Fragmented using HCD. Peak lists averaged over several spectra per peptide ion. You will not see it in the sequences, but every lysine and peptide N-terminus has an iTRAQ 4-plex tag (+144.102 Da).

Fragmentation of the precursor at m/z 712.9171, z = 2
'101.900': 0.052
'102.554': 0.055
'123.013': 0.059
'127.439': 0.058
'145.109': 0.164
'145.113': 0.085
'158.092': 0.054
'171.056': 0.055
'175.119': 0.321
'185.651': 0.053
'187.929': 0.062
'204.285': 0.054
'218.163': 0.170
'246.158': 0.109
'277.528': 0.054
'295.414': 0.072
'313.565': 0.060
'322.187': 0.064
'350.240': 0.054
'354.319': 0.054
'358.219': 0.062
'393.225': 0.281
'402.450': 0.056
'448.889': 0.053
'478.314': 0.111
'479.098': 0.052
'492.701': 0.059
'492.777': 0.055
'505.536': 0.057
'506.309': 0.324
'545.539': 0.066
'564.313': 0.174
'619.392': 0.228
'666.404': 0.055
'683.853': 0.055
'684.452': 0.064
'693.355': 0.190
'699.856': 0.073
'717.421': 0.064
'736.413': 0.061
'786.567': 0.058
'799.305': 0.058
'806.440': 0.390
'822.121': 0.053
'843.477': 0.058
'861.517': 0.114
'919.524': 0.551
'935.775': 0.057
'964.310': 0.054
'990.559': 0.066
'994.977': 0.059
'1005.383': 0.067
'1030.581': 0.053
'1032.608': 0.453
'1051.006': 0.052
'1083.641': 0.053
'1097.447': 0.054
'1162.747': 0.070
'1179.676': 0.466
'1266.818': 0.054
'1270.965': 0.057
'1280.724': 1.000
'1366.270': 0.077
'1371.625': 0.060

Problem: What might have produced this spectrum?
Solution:
  TFLLIEELFR	confident

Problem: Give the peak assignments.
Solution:
ion	m/z
tag ion	145.11
y1-NH3	158.09
y1	175.12
a1	218.16
b1	246.16
y2	322.19
b2	393.23
a3	478.31
b3	506.31
y4	564.31
b4	619.39
y5	693.36
y6	806.44
b6	861.52
y7	919.52
b7	990.56
y8	1032.61
y9	1179.68

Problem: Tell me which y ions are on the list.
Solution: y1, y2, y4, y5, y6, y7, y8 and y9.

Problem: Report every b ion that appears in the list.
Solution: b1, b2, b3, b4, b6 and b7.

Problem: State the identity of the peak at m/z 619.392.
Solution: What appears at m/z 619.392 is b4, namely the first 4 residues (TFLL), charge 1+.